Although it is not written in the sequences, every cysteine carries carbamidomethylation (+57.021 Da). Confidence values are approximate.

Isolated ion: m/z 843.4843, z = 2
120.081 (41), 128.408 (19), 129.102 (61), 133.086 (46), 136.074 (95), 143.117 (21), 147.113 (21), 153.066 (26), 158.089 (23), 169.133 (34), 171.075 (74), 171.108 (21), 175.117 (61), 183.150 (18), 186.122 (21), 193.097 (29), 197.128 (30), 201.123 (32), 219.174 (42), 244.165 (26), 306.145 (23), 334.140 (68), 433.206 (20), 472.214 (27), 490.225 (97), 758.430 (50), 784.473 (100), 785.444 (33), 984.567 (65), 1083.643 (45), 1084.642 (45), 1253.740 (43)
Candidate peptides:
1) [Acetyl]-AGYVGLVTVPVATLAGR (prob. 85%)
Elemental formula: C77H128N20O22; Monoisotopic mass: 1684.9512 Da; Error: +1.7 ppm; Share of listed intensity explained: 67%; Backbone bonds with an ion: 8 of 16; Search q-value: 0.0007; Source protein: Ras/Rap GTPase-activating protein SynGAP (Syngap1, F6SEU4); Residues: 340-356; Taxon: Mus musculus; Order taken from the database: A1-G2, T8-V9, P10-G16
Peak annotations:
y1 175.117
y8 784.473
y10 984.567
y11 1083.643
y13 1253.740
b2 171.075
b3 334.140
b4 433.206
b5 490.225
y1-NH3 158.089
b2-H2O 153.066
b5-H2O 472.214
a3 306.145
int(VP-CO) 169.133
int(VP) 197.128
int(VT) 201.123
Y immonium 136.074
y11 13C 1084.642

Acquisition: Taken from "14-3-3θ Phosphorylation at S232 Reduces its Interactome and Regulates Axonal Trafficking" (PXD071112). The specimen is from Mus musculus. Protein cleavage by trypsin. Instrument: LTQ Orbitrap Velos; fragmentation: HCD.